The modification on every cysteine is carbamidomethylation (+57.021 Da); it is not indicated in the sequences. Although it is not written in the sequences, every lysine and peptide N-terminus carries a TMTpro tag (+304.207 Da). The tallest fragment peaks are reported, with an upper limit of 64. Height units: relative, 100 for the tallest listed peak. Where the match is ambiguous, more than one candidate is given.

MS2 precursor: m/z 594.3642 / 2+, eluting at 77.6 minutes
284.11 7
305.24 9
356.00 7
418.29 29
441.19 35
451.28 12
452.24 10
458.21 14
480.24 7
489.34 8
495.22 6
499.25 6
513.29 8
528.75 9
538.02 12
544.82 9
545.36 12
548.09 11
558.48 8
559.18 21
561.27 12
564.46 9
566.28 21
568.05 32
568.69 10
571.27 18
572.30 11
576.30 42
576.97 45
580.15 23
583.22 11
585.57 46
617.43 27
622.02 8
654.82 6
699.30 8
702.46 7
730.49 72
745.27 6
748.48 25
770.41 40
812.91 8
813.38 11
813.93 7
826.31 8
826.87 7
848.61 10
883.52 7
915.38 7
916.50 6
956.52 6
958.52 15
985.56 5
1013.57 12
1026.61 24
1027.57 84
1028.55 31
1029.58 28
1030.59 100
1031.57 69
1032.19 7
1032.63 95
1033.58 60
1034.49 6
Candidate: LAQLPWR - 0.99
Molecular formula: C50[13C]7H91N13[15N]2O12; Precursor mass error: -0.7 ppm; Bond coverage: 5 of 6; From protein: Superfamily II DNA and RNA helicase (KY5_6042, A0A291QGX1); Stretches of unproven order: P5-W6
Peak identities: {"b1+": 418.29, "y3-NH3+": 441.19, "y3+": 458.21, "b2+": 489.34, "y4+": 571.27, "p-H2O++": 585.57, "b3+": 617.43, "y5+": 699.30, "a4+": 702.46, "b4+": 730.49, "y6+": 770.41, "a6+": 985.56, "b6+": 1013.57}

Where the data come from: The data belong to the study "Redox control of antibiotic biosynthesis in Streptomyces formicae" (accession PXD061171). The sample is from Streptomyces formicae. Conditions of this sample: material: whole-cell biomass; medium: SFM agar; time: 5 days growth. Digestion enzyme: trypsin. Acquisition: CID on Orbitrap Eclipse. The fragment scans are low resolution (about ±0.5 m/z).